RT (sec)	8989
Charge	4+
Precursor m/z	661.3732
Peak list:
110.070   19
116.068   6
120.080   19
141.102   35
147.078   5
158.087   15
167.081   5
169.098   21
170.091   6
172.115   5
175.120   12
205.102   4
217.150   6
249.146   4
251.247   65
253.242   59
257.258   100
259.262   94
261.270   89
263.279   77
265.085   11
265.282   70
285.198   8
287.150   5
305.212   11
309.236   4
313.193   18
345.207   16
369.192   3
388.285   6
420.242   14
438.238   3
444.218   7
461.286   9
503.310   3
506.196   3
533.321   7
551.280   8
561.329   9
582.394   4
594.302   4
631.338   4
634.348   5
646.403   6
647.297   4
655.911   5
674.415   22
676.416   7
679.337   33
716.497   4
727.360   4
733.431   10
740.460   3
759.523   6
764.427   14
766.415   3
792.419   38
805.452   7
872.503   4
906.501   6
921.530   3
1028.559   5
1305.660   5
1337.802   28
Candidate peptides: {"(+304.21)-DMAGLLK(+304.21)PAAC(+57.02)TMLVSSLR": 0.99}
Mass error: +0.8 ppm; Matched intensity: 19%; Backbone bonds with an ion: 10 of 18; Organism: Cricetulus griseus; Order taken from the database: A3-G4, L6-K7, P8-C11, V15-L18
Explained peaks: 175.120 = y1 | 561.329 = y5 | 674.415 = y6 | 805.452 = y7 | 906.501 = y8 | 1305.660 = y12 | 420.242 = b1 | 551.280 = b2 | 679.337 = b4 | 792.419 = b5 | 1337.802 = b7 | 764.427 = a5 | 305.212 = intact tag

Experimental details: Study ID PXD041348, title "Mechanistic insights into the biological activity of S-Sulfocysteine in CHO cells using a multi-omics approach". The biological material was derived from Cricetulus griseus. Experimental condition: run type: fraction series; strain: CHO-K1 GS; material: cells; extract: tryptic peptides, high pH reversed-phase fraction; fraction: fraction 4. The protein sample was treated with trypsin for digestion. The instrument used was timsTOF Pro.